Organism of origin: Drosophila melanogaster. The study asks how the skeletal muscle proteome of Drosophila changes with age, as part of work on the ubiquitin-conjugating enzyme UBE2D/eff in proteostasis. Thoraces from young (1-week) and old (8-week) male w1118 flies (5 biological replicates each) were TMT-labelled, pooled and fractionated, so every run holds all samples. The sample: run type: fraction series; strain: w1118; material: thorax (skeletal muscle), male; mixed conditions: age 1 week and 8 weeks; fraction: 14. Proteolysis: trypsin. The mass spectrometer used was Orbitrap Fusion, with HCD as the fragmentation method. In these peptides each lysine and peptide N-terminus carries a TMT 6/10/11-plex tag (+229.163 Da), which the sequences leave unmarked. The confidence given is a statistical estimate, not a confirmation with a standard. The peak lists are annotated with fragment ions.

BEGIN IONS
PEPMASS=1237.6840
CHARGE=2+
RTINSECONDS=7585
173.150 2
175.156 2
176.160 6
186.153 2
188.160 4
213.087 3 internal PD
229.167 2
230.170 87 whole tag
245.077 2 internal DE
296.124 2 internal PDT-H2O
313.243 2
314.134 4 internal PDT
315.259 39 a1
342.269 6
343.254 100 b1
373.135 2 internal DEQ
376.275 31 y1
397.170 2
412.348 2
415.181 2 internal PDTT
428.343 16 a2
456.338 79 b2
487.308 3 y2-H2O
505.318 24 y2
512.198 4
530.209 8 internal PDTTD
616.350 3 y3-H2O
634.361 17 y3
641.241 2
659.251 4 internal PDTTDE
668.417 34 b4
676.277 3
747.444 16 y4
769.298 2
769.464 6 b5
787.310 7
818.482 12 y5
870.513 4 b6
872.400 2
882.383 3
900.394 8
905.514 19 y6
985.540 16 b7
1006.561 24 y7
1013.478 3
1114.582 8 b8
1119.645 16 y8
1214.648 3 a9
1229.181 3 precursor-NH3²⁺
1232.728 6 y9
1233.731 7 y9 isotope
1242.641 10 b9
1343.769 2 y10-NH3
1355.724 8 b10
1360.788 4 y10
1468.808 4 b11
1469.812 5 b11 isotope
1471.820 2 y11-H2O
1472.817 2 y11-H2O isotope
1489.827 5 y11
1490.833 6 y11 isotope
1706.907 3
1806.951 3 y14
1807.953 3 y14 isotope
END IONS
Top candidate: LLPDTTDEQLLTSALEEK - firm, 99%
Chemical formula: C103[13C]8H186N22[15N]2O38
Calculated mass: 2473.3569 Da
Mass error: -1.4 ppm
Protein match: 205 kDa microtubule-associated protein (Map205, P23226)
Species: Drosophila melanogaster
Residues whose order the peaks leave open: P3-D4